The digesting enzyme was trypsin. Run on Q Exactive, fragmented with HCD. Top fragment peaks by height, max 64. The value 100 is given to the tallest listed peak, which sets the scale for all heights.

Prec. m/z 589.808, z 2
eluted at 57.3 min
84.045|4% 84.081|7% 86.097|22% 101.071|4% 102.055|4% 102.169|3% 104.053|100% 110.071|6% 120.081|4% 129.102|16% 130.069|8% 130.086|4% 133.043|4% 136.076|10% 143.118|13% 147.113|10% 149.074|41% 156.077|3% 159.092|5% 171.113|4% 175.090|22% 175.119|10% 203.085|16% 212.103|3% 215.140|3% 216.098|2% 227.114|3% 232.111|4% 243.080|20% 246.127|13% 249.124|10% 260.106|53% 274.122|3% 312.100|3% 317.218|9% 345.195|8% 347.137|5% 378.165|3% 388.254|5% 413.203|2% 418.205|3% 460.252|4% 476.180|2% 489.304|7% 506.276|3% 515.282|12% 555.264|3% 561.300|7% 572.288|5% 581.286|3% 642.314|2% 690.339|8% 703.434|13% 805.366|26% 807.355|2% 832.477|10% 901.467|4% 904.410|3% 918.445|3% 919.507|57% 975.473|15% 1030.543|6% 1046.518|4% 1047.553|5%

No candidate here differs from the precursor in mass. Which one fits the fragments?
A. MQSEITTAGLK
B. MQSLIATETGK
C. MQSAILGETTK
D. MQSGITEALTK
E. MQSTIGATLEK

A fits best.

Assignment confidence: almost certain, 99%
Peak assignments: imm. M (104.05) | y9 (919.51) | b2 (260.11) | imm. L/I (86.10) | b2-NH3 (243.08) | y1-H2O (129.10) | y7 (703.43) | internal GL-CO (143.12) | y10-H2O++ (515.28) | y1 (147.11) | y8 (832.48) | y3 (317.22) | y5 (489.30) | imm. K-NH3 (84.08) | y10-NH3 (1030.54) | y4 (388.25) | b3 (347.14) | internal GL (171.11) | imm. Q (101.07) | y9++ (460.25) | imm. E-H2O (84.05) | y1-NH3 (130.09) | imm. E (102.06) | a2 (232.11) | internal IT (215.14) | b4 (476.18) | internal QS (216.10)